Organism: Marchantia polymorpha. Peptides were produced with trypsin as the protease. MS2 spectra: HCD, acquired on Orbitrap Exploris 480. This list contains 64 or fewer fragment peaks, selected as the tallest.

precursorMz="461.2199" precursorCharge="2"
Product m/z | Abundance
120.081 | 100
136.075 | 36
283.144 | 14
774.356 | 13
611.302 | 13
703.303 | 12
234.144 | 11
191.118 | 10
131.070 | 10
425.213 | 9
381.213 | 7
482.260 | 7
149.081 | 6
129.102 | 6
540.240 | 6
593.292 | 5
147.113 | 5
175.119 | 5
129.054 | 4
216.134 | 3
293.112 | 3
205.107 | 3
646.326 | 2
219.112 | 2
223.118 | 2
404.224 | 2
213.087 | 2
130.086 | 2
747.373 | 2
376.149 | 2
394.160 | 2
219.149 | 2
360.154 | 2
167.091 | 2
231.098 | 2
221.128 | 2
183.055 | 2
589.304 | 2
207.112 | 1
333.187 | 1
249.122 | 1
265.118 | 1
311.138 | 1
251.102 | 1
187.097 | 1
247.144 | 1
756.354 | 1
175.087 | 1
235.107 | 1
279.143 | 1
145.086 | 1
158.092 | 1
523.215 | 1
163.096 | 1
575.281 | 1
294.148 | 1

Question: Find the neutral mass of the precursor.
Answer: A neutral mass of 920.425 Da follows from (m/z − 1.00728) × 2.

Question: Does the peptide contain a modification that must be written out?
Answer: No modifications to list.

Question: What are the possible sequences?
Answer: FYETFSK (99%)

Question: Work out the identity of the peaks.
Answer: 120.081 imm F, 136.075 imm Y, 283.144 a2, 611.302 y5, 234.144 y2, 381.213 y3, 482.260 y4, 129.102 y1-H2O, 593.292 y5-H2O, 147.113 y1, 216.134 y2-H2O, 293.112 int(YE), 213.087 int(ET-H2O), 130.086 y1-NH3, 376.149 int(YET-H2O), 394.160 int(YET), 231.098 int(ET), 221.128 int(TF-CO), 207.112 int(FS-CO), 249.122 int(TF), 265.118 int(YE-CO), 311.138 b2, 756.354 y6-H2O, 235.107 int(FS), 523.215 b4-H2O

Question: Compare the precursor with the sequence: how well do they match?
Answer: The calculated m/z comes out at 461.2213, for an error of -3.0 ppm.